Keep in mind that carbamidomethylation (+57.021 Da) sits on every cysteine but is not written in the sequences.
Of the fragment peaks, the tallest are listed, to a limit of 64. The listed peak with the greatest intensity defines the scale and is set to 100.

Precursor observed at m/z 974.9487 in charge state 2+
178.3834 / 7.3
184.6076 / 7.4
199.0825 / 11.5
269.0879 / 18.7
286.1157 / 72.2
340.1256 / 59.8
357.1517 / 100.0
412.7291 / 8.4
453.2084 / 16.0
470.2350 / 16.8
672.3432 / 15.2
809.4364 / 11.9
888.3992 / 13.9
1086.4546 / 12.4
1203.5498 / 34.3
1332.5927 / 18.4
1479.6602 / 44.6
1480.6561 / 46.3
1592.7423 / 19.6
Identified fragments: none made
Best hit: no reliable match
Neutral mass: 1947.883 Da

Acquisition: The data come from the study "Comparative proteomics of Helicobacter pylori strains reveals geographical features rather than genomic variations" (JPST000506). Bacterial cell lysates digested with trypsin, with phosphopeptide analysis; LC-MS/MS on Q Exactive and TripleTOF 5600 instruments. Sample details: organism: Helicobacter pylori. The protease here was trypsin.